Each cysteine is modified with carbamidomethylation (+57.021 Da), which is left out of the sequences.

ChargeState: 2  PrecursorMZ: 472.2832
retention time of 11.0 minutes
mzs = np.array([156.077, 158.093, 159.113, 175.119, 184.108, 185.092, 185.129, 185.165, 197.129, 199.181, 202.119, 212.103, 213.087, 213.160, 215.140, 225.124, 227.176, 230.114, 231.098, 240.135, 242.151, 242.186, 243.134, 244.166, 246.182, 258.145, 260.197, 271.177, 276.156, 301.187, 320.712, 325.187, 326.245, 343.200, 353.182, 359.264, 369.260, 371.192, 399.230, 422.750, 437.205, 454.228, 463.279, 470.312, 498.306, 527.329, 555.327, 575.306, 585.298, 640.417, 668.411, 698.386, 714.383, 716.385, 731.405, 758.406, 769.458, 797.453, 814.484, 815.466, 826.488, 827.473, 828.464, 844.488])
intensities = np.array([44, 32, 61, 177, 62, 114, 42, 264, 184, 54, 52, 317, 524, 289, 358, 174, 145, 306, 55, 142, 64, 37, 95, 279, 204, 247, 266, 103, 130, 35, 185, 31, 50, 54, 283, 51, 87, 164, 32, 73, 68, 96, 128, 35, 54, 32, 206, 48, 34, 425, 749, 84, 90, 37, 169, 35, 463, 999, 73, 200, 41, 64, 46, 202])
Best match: VLREGLEK
Certainty: 50%
Other contenders: VLREGIEK (confidence 50%)
Precursor neutral mass: 942.552 Da
Peaks accounted for for the leading candidate: [(185.165, "a2"), (213.160, "b2"), (258.145, "y2-H2O"), (276.156, "y2"), (369.260, "b3"), (399.230, "b7++"), (422.750, "y7++"), (463.279, "parent-H2O++"), (470.312, "a4"), (498.306, "b4"), (527.329, "a5"), (555.327, "b5"), (575.306, "y5"), (640.417, "a6"), (668.411, "b6"), (714.383, "y6-NH3"), (731.405, "y6"), (769.458, "a7"), (797.453, "b7"), (826.488, "y7-H2O"), (827.473, "y7-NH3"), (844.488, "y7")]

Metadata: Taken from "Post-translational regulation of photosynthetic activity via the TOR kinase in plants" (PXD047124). Source organism: Nicotiana benthamiana. Conditions of this sample: material: leaf; treatment: AZD-8055 (TOR inhibitor); dose: 10 µM. Proteins were cut into peptides with trypsin. Which instrument and fragmentation? Q Exactive and HCD.